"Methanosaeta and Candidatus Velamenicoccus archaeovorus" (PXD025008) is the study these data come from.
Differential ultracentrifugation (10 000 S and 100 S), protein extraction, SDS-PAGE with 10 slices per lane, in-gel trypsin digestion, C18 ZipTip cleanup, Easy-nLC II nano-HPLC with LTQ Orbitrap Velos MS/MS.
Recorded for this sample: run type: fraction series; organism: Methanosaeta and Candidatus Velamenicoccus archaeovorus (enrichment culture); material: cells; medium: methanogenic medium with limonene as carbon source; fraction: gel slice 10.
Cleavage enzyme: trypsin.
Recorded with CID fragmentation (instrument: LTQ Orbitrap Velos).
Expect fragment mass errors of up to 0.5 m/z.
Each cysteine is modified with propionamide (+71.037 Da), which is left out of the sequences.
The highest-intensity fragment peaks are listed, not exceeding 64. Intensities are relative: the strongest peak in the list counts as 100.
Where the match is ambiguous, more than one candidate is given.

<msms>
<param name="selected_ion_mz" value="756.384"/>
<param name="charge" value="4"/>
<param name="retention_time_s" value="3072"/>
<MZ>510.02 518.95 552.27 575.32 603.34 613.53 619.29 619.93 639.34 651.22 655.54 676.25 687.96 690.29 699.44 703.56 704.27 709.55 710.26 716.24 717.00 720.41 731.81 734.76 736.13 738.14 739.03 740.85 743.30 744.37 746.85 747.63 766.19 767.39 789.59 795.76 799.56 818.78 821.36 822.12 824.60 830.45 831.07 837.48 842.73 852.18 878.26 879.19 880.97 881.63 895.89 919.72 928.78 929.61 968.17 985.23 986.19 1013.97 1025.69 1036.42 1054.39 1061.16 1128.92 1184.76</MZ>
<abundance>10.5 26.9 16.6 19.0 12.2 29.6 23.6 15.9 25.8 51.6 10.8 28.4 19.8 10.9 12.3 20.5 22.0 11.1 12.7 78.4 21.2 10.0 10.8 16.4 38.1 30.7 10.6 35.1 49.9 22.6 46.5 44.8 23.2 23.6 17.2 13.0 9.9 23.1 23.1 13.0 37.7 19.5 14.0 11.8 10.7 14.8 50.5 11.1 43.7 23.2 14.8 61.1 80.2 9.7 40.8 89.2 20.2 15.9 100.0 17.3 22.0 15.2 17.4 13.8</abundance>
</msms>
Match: RLQEQLSESIKPTMITIGTEQSTEM(+15.99)R, fairly confident
Molecular formula: C125H216N36O46S2; Cleavages seen: 8 of 25; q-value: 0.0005; Order not fixed by the main ion series: R1-Q5, L6-M14, G18-E20, T23-R26
Explained peaks:
b17++: 985.23
b16++: 928.78
y16++ or b16-H2O++: 919.72
b15++: 878.26
b22+++: 824.60
y5: 639.34
y6: 767.39
b14++: 821.36
y9: 1054.39
b20++: 1128.92
y9-H2O: 1036.42
y4: 552.27
y21++ or b10: 1184.76
b7-H2O: 837.48
b5: 655.54